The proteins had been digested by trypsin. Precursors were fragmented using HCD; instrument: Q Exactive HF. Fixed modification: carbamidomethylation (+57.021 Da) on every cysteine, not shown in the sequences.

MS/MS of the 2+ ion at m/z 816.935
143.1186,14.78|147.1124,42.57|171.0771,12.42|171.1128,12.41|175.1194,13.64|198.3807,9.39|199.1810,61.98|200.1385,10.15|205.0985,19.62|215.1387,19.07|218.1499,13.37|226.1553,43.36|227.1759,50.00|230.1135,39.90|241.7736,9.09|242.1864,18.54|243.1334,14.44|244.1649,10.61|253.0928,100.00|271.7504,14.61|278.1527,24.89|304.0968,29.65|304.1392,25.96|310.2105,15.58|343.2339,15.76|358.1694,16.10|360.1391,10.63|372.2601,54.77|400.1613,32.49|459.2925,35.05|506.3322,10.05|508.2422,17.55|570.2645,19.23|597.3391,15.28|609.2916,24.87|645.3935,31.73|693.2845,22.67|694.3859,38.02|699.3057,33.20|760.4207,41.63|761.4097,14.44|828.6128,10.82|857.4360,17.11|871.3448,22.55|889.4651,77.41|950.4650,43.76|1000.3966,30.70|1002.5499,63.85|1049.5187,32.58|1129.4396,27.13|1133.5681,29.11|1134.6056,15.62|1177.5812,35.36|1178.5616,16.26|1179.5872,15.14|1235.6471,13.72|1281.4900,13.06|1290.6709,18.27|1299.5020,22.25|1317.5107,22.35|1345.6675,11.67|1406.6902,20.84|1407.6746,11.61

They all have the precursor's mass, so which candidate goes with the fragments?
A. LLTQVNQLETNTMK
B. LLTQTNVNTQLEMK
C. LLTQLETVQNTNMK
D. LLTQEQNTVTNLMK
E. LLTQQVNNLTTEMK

E
b and y ions matched in the spectrum: 5 for A, 5 for B, 5 for C, 5 for D and 9 for E.

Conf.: confident
Identified fragments:
| m/z | ion |
|---|---|
| 199.1810 | a2 |
| 227.1759 | b2 |
| 950.4650 | y8 |
| 147.1124 | y1 |
| 1177.5812 | y10 |
| 1049.5187 | y9 |
| 278.1527 | y2 |
| 609.2916 | y5 |
| 1406.6902 | y12 |
| 508.2422 | y4 |
| 358.1694 | int. TQQ |
| 310.2105 | b3-H2O |
Probable co-eluting peptide: DHFGLEGDEESTMLEDSVSPKK, 3+, precursor 817.37. Ions: b2 253.0928, y3 372.2601, b3 400.1613, y4 459.2925, b5 570.2645, y6 645.3935, b6 699.3057, y7 760.4207, y8 889.4651, b9 1000.3966, y9 1002.5499, b10 1129.4396, b12 1317.5107